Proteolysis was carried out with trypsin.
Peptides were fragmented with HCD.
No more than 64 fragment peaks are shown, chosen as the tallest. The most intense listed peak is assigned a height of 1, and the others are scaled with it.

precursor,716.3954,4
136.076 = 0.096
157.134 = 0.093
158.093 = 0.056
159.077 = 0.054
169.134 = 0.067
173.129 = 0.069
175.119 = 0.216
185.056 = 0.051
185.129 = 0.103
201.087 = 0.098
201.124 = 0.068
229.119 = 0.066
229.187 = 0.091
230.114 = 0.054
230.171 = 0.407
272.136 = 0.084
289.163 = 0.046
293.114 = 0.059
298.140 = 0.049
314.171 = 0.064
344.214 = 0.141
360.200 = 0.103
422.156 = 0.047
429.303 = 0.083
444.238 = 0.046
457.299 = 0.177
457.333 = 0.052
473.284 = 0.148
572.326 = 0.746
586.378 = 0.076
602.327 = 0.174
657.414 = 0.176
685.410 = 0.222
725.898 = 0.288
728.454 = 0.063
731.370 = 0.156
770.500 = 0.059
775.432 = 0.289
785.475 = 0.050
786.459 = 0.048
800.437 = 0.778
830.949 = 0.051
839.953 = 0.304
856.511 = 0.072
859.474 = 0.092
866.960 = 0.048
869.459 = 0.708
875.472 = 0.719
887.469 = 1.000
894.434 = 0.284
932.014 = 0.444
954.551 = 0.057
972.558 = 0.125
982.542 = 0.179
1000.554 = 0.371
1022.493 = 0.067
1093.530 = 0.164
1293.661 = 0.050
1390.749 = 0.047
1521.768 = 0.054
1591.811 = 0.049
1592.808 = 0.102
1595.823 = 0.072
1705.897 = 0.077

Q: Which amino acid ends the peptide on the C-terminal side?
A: Arginine, i.e. R.

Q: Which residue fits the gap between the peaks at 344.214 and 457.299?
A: The spacing comes out at 113.085. That corresponds to leucine or isoleucine (L/I), residue mass 113.084.

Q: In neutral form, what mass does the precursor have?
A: 2861.552 Da, calculated as (m/z − 1.00728) × 4.

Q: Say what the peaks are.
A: y1 +R (175.119), y2 +N (289.163), y3 +A (360.200), y4 +I (473.284), y5 +E (602.327), y6 +E (731.370), y7 +Y (894.434), y8 +Q (1022.493), y9 +A (1093.530), y10^2 +K(tmt) (725.898), y11^2 +V (775.432), y12^2 +E (839.953), y13^2 +A (875.472), y14^2 +I (932.014), b1 +(tmt)-N (344.214), b2 +L (457.299), b3 +D (572.326), b4 +L (685.410), b5 +D (800.437), b6 +S (887.469), b7 +I (1000.554), y1-17 (158.093), y2-17 (272.136), y12-18^2 (830.949), y13-17^2 (866.960), b6-18 (869.459), b7-18 (982.542), a2 (429.303), a4 (657.414), a6 (859.474), a7 (972.558), internal IA-28 (157.134), internal SI-28 (173.129), internal IA (185.129), internal AE (201.087), internal SI (201.124), internal LD (229.119), internal YE (293.114), internal IAE (314.171), internal YEE (422.156), internal VK(tmt) (457.333), internal EVK(tmt) (586.378), imm(Y) (136.076), cleaved tag (230.171)

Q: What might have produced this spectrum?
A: (tmt)-NLDLDSIIAEVK(tmt)AQYEEIANR (prob. 0.99)

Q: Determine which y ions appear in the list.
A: y1, y2, y3, y4, y5, y6, y7, y8, y9, y10, y11, y12, y13 and y14.

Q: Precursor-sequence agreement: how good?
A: The m/z calculates to 716.3958, so the error is -0.5 ppm.

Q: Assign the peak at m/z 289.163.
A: That peak, m/z 289.163, is y2: the last 2 residues (NR), charge 1+.